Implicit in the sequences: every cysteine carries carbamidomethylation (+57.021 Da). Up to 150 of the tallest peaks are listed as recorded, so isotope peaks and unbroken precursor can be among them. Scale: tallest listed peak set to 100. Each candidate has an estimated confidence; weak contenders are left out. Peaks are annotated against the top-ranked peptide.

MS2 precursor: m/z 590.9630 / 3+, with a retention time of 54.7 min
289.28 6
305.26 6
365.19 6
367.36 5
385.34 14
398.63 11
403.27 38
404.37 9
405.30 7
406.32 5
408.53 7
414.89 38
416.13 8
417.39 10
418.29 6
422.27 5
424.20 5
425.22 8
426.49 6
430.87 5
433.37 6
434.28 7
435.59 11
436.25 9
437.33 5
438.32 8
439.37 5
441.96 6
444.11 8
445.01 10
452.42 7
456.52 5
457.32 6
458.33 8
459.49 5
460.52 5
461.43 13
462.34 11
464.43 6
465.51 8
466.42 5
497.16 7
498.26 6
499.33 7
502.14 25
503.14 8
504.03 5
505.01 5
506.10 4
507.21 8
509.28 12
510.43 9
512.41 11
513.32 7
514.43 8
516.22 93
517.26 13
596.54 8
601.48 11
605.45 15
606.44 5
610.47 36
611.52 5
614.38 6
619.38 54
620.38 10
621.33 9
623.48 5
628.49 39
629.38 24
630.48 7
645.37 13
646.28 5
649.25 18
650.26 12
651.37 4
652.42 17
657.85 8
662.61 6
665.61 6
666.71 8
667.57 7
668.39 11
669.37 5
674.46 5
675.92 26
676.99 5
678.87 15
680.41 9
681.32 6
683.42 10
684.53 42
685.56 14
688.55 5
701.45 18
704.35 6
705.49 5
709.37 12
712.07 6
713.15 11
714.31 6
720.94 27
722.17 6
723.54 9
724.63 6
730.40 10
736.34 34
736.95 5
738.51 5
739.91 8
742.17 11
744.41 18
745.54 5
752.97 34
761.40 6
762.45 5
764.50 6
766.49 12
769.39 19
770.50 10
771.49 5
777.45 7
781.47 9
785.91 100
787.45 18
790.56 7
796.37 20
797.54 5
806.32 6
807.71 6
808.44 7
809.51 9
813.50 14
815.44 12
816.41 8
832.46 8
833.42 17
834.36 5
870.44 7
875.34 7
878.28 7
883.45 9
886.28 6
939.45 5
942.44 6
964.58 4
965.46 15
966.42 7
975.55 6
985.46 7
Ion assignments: 403.27 (y4) | 404.37 (y4 iso1) | 422.27 (b4) | 445.01 (y9²⁺) | 509.28 (b5) | 516.22 (y5) | 517.26 (y5 iso1) | 619.38 (b13-H2O²⁺) | 628.49 (b13²⁺) | 629.38 (y6) | 630.48 (y6 iso1) | 730.40 (y7) | 742.17 (b15²⁺) | 769.39 (y8-H2O) | 787.45 (y8) | 796.37 (b8) | 797.54 (b8 iso1) | 883.45 (b9) | 975.55 (y10)
Best candidate: LGHNSTADSTGTLINGGR
ID confidence: very strong
Other possibilities: none found
PTMs: none | Monoisotopic mass: 1769.8656 Da | Precursor mass error: +0.9 ppm | Intensity explained: 23% | Cleavages seen: 10 of 17 | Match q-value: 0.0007 | Order not shown by the fragments: L1-N4, T6-D8, G16-R18

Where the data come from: Recorded for this sample: organism: Bdellovibrio bacteriovorus; material: cells; extract: sucrose gradient top fraction (soluble cytosolic proteins); method: LTQ Orbitrap Velos, CID, 120 min stepped gradient. The proteins were cleaved with trypsin. These are CID spectra. The fragment scans are low resolution (about ±0.5 m/z).